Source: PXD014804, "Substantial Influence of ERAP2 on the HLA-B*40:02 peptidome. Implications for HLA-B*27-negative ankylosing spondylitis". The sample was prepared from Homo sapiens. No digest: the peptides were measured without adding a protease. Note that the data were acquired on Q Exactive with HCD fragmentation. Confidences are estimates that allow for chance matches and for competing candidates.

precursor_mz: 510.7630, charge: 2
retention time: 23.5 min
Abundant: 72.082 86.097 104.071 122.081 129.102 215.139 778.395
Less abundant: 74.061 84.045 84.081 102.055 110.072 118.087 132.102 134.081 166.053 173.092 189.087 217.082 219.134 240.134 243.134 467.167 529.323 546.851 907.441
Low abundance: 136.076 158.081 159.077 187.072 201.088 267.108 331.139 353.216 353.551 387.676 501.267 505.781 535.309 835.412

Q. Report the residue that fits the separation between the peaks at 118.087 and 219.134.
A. Here the gap is 101.047, a match for threonine (T) with its residue mass of 101.048.

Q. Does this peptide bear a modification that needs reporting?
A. The answer is no.

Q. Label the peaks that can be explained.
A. y1 = 118.09; y2 = 219.13; y5 = 535.31; y7 = 778.40; y8 = 907.44; b2 = 243.13; a2 = 215.14; int. TS = 189.09; immonium V = 72.08; immonium T = 74.06; immonium E-H2O = 84.05; immonium K-NH3 = 84.08; immonium L/I = 86.10; immonium E = 102.06

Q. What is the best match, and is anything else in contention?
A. LENEKTSTV
Reliability: confident
Close rivals: none